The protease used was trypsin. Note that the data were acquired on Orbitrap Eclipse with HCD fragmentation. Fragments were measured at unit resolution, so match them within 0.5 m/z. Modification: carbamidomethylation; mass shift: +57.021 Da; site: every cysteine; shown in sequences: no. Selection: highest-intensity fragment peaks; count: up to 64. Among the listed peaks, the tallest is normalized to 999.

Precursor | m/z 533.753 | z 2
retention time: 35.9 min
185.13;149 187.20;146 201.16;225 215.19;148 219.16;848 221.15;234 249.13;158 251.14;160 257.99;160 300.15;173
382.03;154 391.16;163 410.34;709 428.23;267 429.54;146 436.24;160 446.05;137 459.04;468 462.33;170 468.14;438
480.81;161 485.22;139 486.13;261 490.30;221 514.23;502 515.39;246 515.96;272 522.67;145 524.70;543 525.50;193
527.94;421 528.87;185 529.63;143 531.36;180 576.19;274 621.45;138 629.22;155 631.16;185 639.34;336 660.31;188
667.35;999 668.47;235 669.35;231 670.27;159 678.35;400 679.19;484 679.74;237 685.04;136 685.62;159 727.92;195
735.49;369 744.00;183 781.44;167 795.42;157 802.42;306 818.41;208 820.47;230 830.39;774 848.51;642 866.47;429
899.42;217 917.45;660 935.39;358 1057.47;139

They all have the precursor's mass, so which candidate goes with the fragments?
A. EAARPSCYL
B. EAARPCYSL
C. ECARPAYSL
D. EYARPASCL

Answer: B
Counting the matched b and y ions gives 8 for A, 12 for B, 6 for C and 2 for D.

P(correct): 0.99
Fragment assignments: b2 (201.16); y2 (219.16); b4 (428.23); p-18^2+ (524.70); y5 (639.34); b6-18 (667.35); b6-18 13C (668.47); y6 (795.42); b7-18 (830.39); b7 (848.51); y7 (866.47); b8-18 (917.45); b8 (935.39)